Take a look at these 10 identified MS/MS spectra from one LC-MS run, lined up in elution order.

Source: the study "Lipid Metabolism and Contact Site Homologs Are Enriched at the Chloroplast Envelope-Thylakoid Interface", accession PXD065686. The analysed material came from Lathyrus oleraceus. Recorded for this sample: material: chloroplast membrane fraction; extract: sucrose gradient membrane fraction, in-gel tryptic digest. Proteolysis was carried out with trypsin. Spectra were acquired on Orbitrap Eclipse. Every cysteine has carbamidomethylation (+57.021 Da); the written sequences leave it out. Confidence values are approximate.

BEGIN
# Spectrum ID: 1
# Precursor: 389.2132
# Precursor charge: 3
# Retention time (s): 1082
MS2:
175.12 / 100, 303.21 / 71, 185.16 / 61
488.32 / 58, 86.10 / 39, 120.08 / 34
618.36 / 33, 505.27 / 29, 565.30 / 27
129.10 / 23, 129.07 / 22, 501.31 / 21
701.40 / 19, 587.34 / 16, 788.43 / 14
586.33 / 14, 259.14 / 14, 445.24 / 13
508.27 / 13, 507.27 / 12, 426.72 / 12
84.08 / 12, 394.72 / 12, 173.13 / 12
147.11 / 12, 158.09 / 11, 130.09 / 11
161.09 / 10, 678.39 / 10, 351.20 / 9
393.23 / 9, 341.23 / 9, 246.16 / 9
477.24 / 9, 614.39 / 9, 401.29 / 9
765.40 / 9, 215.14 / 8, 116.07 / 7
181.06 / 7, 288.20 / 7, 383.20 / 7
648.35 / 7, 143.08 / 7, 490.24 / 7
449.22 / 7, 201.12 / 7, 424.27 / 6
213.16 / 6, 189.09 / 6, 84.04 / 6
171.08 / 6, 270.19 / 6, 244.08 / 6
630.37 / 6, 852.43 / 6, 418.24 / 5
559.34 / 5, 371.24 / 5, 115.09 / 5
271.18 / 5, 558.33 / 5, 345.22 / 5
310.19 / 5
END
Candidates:
* LVTSM[+15.9949]LSDKR: 99%
Cleavages seen: 8 of 9
Taxon: Pisum sativum
Peak identities: [(84.08, "imm. K-NH3"), (86.10, "imm. L/I"), (158.09, "y1-NH3"), (161.09, "int. TS-CO"), (171.08, "int. TS-H2O"), (173.13, "int. VT-CO"), (175.12, "y1"), (185.16, "a2"), (189.09, "int. TS"), (201.12, "int. VT"), (213.16, "b2"), (303.21, "y2"), (351.20, "y6-CH4SO^2"), (383.20, "y6^2"), (394.72, "y7-CH4SO^2"), (418.24, "y3"), (426.72, "y7^2"), (445.24, "y8-CH4SO^2"), (477.24, "y8^2"), (505.27, "y4"), (618.36, "y5"), (701.40, "y6-CH4SO"), (765.40, "y6"), (788.43, "y7-CH4SO"), (852.43, "y7")]
Probable second peptide in the scan: RLATSGANFAR (3+), giving y2 246.16, b2 270.19, b3 341.23, y3 393.23, y4 507.27, b6 586.33

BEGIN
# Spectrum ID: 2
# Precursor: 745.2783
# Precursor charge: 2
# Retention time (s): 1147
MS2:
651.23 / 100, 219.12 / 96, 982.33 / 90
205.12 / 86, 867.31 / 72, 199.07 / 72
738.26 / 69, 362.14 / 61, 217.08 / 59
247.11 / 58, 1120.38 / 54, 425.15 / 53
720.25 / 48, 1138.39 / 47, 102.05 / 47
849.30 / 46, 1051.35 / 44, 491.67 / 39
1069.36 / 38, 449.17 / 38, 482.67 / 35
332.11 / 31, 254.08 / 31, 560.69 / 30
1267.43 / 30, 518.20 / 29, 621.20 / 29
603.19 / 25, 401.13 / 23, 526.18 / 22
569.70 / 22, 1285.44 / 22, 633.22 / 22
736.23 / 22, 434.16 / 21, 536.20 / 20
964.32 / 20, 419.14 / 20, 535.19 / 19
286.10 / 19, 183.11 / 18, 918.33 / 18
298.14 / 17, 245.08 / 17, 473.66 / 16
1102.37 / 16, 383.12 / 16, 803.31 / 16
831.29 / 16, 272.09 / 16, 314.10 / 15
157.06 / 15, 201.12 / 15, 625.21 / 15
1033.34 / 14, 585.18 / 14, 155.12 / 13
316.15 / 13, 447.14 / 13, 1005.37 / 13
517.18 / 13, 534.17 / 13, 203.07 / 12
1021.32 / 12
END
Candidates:
* M[+15.9949]VDSSDSEDSSEVS: 99%
Cleavages seen: 10 of 13
Taxon: Pisum sativum
Peak identities: [(102.05, "imm. E"), (183.11, "b2-CH4SO"), (199.07, "int. SE-H2O"), (203.07, "int. DS"), (205.12, "y2"), (217.08, "int. SE"), (219.12, "a2"), (245.08, "int. ED"), (247.11, "b2"), (298.14, "b3-CH4SO"), (314.10, "int. DSE-H2O"), (316.15, "y3-H2O"), (332.11, "int. DSE"), (362.14, "b3"), (419.14, "int. SDSE"), (447.14, "int. DSED"), (449.17, "b4"), (518.20, "b5-H2O"), (536.20, "b5"), (633.22, "b6-H2O"), (651.23, "b6"), (720.25, "b7-H2O"), (738.26, "b7"), (803.31, "b8-CH4SO"), (849.30, "b8-H2O"), (867.31, "b8"), (918.33, "b9-CH4SO"), (964.32, "b9-H2O"), (982.33, "b9"), (1005.37, "b10-CH4SO"), (1051.35, "b10-H2O"), (1069.36, "b10"), (1138.39, "b11-H2O"), (1267.43, "b12-H2O"), (1285.44, "b12")]

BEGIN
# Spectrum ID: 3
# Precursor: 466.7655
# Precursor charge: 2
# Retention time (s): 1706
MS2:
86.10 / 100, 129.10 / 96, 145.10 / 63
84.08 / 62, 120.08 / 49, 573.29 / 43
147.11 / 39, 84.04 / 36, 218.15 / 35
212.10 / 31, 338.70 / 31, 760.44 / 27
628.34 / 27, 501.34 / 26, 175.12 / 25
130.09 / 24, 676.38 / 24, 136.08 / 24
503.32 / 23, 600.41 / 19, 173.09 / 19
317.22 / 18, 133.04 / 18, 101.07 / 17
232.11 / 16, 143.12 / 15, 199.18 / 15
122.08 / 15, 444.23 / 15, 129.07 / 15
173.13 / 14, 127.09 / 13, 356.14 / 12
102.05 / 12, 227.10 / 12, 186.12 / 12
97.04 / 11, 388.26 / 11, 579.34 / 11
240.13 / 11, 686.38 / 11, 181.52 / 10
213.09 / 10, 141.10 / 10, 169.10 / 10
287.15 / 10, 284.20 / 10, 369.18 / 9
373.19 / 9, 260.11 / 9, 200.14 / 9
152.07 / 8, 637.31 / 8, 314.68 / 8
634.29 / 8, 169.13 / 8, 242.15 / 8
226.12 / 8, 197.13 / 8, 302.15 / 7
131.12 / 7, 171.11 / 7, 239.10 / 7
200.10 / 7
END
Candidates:
* TACVIAVAK: 99%
Cleavages seen: 7 of 8
Taxon: Pisum sativum
Peak identities: [(84.08, "imm. K-NH3"), (86.10, "imm. L/I"), (129.10, "y1-H2O"), (130.09, "y1-NH3"), (133.04, "imm. C(cam)"), (145.10, "a2"), (147.11, "y1"), (173.09, "b2"), (200.14, "y2-H2O"), (218.15, "y2"), (242.15, "int. AVA"), (284.20, "int. VIA"), (317.22, "y3"), (373.19, "int. CVI"), (388.26, "y4"), (444.23, "int. ACVI"), (501.34, "y5"), (600.41, "y6"), (760.44, "y7")]

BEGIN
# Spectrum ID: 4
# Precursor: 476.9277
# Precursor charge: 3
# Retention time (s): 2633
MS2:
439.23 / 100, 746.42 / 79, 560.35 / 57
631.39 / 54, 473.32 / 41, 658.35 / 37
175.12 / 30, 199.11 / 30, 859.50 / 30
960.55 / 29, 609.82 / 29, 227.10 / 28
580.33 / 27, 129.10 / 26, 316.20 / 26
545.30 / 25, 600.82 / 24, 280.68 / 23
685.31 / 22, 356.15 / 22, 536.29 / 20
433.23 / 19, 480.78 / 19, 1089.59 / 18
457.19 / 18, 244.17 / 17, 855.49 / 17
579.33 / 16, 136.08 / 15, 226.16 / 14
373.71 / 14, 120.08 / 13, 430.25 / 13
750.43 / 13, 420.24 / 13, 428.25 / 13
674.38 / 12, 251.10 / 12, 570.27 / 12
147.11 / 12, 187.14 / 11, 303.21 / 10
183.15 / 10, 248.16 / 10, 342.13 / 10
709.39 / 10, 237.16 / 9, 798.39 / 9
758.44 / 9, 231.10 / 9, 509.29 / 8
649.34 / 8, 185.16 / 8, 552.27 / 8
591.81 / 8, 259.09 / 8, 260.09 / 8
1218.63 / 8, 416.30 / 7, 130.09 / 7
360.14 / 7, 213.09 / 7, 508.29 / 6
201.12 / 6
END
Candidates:
* LPEETLDASGLKR: 99%
Cleavages seen: 12 of 12
Taxon: Pisum sativum
Peak identities: [(175.12, "y1"), (183.15, "a2"), (199.11, "int. PE-CO"), (213.09, "int. ET-H2O"), (227.10, "int. PE"), (231.10, "int. ET"), (237.16, "y4^2"), (259.09, "int. EE"), (280.68, "y5^2"), (303.21, "y2"), (316.20, "y6^2"), (342.13, "int. EET-H2O"), (356.15, "int. PEE"), (360.14, "int. EET"), (373.71, "y7^2"), (416.30, "y3"), (430.25, "y8^2"), (439.23, "y12^3"), (457.19, "int. PEET"), (473.32, "y4"), (480.78, "y9^2"), (536.29, "y10-H2O^2"), (545.30, "y10^2"), (552.27, "b5-H2O"), (560.35, "y5"), (570.27, "b5"), (600.82, "y11-H2O^2"), (609.82, "y11^2"), (631.39, "y6"), (649.34, "y12-H2O^2"), (658.35, "y12^2"), (685.31, "int. PEETLD"), (746.42, "y7"), (798.39, "b7"), (859.50, "y8"), (960.55, "y9"), (1089.59, "y10"), (1218.63, "y11")]

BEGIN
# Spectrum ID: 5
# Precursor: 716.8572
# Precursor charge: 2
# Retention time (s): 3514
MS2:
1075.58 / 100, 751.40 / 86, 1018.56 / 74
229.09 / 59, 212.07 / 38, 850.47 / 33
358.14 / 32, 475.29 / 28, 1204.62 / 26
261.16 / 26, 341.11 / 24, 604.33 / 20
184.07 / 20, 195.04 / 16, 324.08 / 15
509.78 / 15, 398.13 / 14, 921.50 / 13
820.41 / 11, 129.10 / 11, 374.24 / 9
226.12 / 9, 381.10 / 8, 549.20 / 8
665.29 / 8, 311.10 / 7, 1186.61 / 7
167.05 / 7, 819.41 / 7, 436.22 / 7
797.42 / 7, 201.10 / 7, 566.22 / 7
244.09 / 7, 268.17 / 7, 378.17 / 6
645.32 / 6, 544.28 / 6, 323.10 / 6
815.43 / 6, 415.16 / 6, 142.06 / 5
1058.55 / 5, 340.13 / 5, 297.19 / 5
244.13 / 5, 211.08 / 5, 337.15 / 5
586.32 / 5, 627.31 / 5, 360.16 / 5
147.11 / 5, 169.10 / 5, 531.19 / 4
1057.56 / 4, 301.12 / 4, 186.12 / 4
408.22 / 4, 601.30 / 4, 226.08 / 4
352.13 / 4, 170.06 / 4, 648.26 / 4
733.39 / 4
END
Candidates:
* NNEGPAVFETLNK: 99%
Cleavages seen: 11 of 12
Taxon: Pisum sativum
Peak identities: [(129.10, "y1-H2O"), (147.11, "y1"), (169.10, "int. PA"), (201.10, "a2"), (211.08, "b2-H2O"), (212.07, "b2-NH3"), (226.08, "int. NE-H2O"), (226.12, "int. GPA"), (229.09, "b2"), (244.09, "int. NE"), (244.13, "y2-NH3"), (261.16, "y2"), (268.17, "int. PAV"), (301.12, "int. NEG"), (340.13, "b3-H2O"), (341.11, "b3-NH3"), (358.14, "b3"), (360.16, "int. FET-H2O"), (374.24, "y3"), (378.17, "int. FET"), (398.13, "b4-NH3"), (415.16, "b4"), (475.29, "y4"), (509.78, "y9^2"), (544.28, "int. PAVFE"), (566.22, "b6-NH3"), (586.32, "y5-H2O"), (604.33, "y5"), (645.32, "int. PAVFET"), (665.29, "b7-NH3"), (733.39, "y6-H2O"), (751.40, "y6"), (850.47, "y7"), (921.50, "y8"), (1018.56, "y9"), (1057.56, "y10-H2O"), (1058.55, "y10-NH3"), (1075.58, "y10"), (1186.61, "y11-H2O"), (1204.62, "y11")]

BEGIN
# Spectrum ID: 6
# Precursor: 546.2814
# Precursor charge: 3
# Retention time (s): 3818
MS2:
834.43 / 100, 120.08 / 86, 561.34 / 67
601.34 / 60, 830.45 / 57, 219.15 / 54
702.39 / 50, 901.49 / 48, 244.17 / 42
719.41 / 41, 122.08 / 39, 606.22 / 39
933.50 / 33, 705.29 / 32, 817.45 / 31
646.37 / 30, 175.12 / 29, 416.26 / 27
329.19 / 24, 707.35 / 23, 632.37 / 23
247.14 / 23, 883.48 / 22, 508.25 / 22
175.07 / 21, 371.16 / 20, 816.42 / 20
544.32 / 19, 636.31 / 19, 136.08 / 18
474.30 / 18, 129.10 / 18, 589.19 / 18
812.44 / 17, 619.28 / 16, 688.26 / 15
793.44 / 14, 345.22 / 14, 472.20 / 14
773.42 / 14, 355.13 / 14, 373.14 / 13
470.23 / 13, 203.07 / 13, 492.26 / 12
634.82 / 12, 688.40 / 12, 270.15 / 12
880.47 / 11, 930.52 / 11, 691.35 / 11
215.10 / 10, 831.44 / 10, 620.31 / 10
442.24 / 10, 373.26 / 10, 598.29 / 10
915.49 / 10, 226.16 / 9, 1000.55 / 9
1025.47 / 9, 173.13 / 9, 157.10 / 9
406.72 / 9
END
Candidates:
* DSSTVFVAGATGQAGIR: 99%
Cleavages seen: 11 of 16
Taxon: Pisum sativum
Peak identities: [(120.08, "imm. F"), (175.07, "a2"), (175.12, "y1"), (203.07, "b2"), (345.22, "y3"), (373.14, "b4-H2O"), (406.72, "y9-H2O^2"), (416.26, "y4"), (442.24, "y10-H2O^2"), (472.20, "b5-H2O"), (544.32, "y5"), (601.34, "y6"), (702.39, "y7"), (773.42, "y8"), (812.44, "y9-H2O"), (830.45, "y9"), (883.48, "y10-H2O"), (901.49, "y10"), (1000.55, "y11")]
Probable second peptide in the scan: FDDNNVVDSASTVVR (3+), giving y3 373.26, y4 474.30, y5 561.34, b5 606.22, y6 632.37, y7 719.41, y8 834.43, y9 933.50

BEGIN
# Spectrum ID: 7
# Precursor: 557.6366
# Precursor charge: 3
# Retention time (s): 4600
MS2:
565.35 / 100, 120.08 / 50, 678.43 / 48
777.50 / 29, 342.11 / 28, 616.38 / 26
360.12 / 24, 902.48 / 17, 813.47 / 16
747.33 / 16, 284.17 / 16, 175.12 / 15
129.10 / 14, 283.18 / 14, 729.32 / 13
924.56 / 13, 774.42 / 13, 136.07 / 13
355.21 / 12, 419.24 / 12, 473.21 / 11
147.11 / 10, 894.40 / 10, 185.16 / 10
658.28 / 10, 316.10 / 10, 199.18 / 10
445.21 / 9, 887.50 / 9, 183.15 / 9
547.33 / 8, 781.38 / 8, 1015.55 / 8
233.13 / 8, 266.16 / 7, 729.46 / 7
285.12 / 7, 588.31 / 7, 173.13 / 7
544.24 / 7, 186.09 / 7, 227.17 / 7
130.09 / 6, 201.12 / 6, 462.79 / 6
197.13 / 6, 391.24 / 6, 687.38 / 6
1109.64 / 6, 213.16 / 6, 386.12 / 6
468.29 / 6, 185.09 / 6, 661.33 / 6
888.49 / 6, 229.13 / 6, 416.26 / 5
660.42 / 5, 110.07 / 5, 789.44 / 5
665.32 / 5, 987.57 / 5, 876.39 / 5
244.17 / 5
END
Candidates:
* ETM[+15.9949]IAGGAFVLPLAHK: 99%
Cleavages seen: 9 of 15
Taxon: Pisum sativum
Peak identities: [(110.07, "imm. H"), (120.08, "imm. F"), (129.10, "y1-H2O"), (130.09, "y1-NH3"), (147.11, "y1"), (185.16, "int. VL-CO"), (186.09, "int. AGG"), (213.16, "int. VL"), (266.16, "y2-H2O"), (283.18, "y5^2"), (284.17, "y2"), (355.21, "y3"), (360.12, "b3-H2O"), (419.24, "int. PLAH"), (462.79, "y8^2"), (468.29, "y4"), (473.21, "b4-H2O"), (544.24, "b5-H2O"), (565.35, "y5"), (658.28, "b7-H2O"), (678.43, "y6"), (729.32, "b8-H2O"), (747.33, "b8"), (777.50, "y7"), (876.39, "b9-H2O"), (894.40, "b9"), (924.56, "y8"), (1109.64, "y11")]

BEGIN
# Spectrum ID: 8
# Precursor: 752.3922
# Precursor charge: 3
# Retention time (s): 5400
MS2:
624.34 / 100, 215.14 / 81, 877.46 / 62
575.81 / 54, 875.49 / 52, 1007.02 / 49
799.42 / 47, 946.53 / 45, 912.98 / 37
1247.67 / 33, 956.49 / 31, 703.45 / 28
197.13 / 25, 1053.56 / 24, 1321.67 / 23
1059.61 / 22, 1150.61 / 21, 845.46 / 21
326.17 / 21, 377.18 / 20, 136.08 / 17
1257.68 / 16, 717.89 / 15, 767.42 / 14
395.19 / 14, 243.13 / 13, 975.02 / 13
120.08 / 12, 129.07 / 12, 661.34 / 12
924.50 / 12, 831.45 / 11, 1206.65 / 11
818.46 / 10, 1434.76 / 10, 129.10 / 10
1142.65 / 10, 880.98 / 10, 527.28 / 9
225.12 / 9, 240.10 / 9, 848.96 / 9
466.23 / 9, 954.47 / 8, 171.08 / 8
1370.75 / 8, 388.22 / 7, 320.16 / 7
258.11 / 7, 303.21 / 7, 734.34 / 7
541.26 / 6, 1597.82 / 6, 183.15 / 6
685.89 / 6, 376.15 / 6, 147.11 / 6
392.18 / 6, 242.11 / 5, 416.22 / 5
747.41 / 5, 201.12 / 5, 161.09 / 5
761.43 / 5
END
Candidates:
* EITSAGVYLDM[+15.9949]LAGDSSILRK: 99%
Cleavages seen: 15 of 20
Taxon: Pisum sativum
Peak identities: [(129.07, "int. AG"), (129.10, "y1-H2O"), (136.08, "imm. Y"), (147.11, "y1"), (201.12, "int. SI"), (215.14, "a2"), (225.12, "b2-H2O"), (243.13, "b2"), (303.21, "y2"), (320.16, "int. GVY"), (326.17, "b3-H2O"), (376.15, "int. LDM[+15.9949]"), (392.18, "int. YLD"), (541.26, "b6-H2O"), (661.34, "y12^2"), (703.45, "y6"), (717.89, "y13^2"), (767.42, "y14-CH4SO^2"), (799.42, "y14^2"), (845.46, "y16-CH4SO^2"), (848.96, "y15^2"), (875.49, "y8"), (877.46, "y16^2"), (880.98, "y17-CH4SO^2"), (912.98, "y17^2"), (924.50, "y18-CH4SO^2"), (946.53, "y9"), (956.49, "y18^2"), (975.02, "y19-CH4SO^2"), (1007.02, "y19^2"), (1059.61, "y10"), (1142.65, "y11-CH4SO"), (1206.65, "y11"), (1257.68, "y12-CH4SO"), (1321.67, "y12"), (1434.76, "y13"), (1597.82, "y14")]

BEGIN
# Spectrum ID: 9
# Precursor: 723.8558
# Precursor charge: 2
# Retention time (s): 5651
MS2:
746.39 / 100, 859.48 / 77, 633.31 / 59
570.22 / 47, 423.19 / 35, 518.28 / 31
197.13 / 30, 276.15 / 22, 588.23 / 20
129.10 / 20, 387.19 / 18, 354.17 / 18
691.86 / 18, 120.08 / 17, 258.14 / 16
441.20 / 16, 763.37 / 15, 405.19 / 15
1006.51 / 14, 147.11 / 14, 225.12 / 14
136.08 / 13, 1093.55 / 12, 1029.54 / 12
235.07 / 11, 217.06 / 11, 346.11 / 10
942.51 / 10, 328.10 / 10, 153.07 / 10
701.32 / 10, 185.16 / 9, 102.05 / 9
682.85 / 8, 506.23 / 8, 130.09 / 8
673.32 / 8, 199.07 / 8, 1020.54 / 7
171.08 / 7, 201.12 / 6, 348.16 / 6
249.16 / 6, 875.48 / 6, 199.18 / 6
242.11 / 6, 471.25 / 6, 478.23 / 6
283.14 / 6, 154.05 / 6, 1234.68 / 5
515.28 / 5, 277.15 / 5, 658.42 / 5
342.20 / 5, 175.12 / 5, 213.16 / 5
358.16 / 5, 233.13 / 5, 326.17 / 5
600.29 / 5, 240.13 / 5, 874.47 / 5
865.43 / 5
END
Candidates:
* [-17.0265]-QLESM[+15.9949]ILDLEEK: 99%
Cleavages seen: 10 of 11
Taxon: Pisum sativum
Peak identities: [(102.05, "imm. E"), (129.10, "y1-H2O"), (130.09, "y1-NH3"), (147.11, "y1"), (197.13, "a2"), (217.06, "int. SM[+15.9949]-H2O"), (225.12, "b2"), (235.07, "int. SM[+15.9949]"), (258.14, "y2-H2O"), (276.15, "y2"), (326.17, "a3"), (342.20, "int. ILD"), (348.16, "int. SM[+15.9949]I"), (354.17, "b3"), (358.16, "int. DLE"), (387.19, "y3-H2O"), (405.19, "y3"), (423.19, "b4-H2O"), (441.20, "b4"), (471.25, "int. LDLE"), (518.28, "y4"), (570.22, "b5-H2O"), (588.23, "b5"), (633.31, "y5"), (673.32, "a6"), (691.86, "p-CH4SO^2"), (701.32, "b6"), (746.39, "y6"), (859.48, "y7"), (865.43, "b8-CH4SO"), (942.51, "y8-CH4SO"), (1006.51, "y8"), (1029.54, "y9-CH4SO"), (1093.55, "y9")]

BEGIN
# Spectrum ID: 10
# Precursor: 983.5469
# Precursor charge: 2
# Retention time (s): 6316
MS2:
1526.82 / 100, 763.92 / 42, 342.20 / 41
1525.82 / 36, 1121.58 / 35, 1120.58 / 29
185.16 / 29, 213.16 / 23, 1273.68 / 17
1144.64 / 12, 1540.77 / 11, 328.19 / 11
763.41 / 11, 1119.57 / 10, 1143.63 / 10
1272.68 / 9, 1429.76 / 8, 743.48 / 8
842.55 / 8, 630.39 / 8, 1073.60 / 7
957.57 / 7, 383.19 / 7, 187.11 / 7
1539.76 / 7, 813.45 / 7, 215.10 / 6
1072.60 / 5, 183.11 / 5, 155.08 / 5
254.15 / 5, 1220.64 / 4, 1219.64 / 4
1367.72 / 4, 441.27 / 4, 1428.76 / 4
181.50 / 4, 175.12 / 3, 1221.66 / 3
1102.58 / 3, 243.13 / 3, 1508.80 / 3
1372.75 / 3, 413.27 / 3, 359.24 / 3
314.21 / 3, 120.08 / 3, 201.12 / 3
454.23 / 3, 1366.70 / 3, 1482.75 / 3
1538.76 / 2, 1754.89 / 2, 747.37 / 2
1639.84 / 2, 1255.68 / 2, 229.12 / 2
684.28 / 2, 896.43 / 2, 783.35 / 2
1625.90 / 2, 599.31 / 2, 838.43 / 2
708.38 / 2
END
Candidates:
* VIEVPGVEADDVIGTLALR: 99%
Cleavages seen: 13 of 18
Taxon: Pisum sativum
Peak identities: [(175.12, "y1"), (185.16, "a2"), (213.16, "b2"), (254.15, "int. VPG"), (314.21, "a3"), (328.19, "int. DVI"), (342.20, "b3"), (359.24, "y3"), (383.19, "int. EVPG"), (413.27, "a4"), (441.27, "b4"), (454.23, "int. PGVEA"), (630.39, "y6"), (743.48, "y7"), (763.41, "y15^2"), (842.55, "y8"), (957.57, "y9"), (1072.60, "y10"), (1143.63, "y11"), (1144.64, "y11 M+1"), (1272.68, "y12"), (1428.76, "y14"), (1508.80, "y15-NH3"), (1525.82, "y15")]